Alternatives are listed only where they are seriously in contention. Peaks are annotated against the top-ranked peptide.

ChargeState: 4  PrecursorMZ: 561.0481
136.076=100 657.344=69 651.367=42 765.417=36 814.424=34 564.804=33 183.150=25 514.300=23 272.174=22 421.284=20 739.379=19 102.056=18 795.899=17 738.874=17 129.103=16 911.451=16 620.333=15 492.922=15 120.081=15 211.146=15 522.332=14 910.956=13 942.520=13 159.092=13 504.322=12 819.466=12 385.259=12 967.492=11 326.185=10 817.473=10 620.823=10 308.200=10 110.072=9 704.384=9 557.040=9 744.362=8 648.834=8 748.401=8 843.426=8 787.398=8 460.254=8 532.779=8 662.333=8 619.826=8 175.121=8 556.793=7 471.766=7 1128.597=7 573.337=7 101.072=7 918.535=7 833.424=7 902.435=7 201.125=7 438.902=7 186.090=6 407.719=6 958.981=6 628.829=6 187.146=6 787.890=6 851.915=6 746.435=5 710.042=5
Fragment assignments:
- 175.121: y1
- 272.174: y2
- 385.259: y3
- 514.300: y4
- 326.185: y5²⁺
- 814.424: y6
- 407.719: y6²⁺
- 942.520: y7
- 471.766: y7²⁺
- 1128.597: y8
- 564.804: y8²⁺
- 628.829: y9²⁺
- 657.344: y10²⁺
- 738.874: y11²⁺
- 492.922: y11³⁺
- 910.956: y14²⁺
- 967.492: y15²⁺
- 308.200: b3
- 421.284: b4
- 522.332: b5
- 651.367: b6
- 765.417: b7
- 795.899: b13²⁺
- 619.826: y9-H2O²⁺
- 620.333: y9-NH3²⁺
- 648.834: y10-NH3²⁺
- 851.915: y13-NH3²⁺
- 902.435: y14-NH3²⁺
- 958.981: y15-NH3²⁺
- 504.322: b5-H2O
- 748.401: b7-NH3
- 911.451: b8-NH3
- 787.398: b13-NH3²⁺
- 556.793: prec-NH3⁴⁺
- 183.150: int. PI-CO
- 186.090: int. GQ
- 211.146: int. PI
- 101.072: imm Q
- 102.056: imm E
- 110.072: imm H
- 136.076: imm Y
- 159.092: imm W
- 557.040: prec-NH3⁴⁺+i
- 739.379: y11²⁺+i
Peptide candidates:
* PPIITENYGQWKYHEIPR (very high)
Formula: C105H153N27O28; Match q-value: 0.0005; Species: Acididesulfobacillus acetoxydans

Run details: Species of origin: Acididesulfobacillus acetoxydans. Experimental condition: strain: DSM 29876; material: cells; medium: anoxic basal medium with glycerol and yeast extract; time: mid-exponential phase; treatment: sulfate as electron acceptor (20 mM sulfate). Enzymatic digestion was performed using trypsin. The mass spectrometer used was Orbitrap Exploris 480, with HCD as the fragmentation method.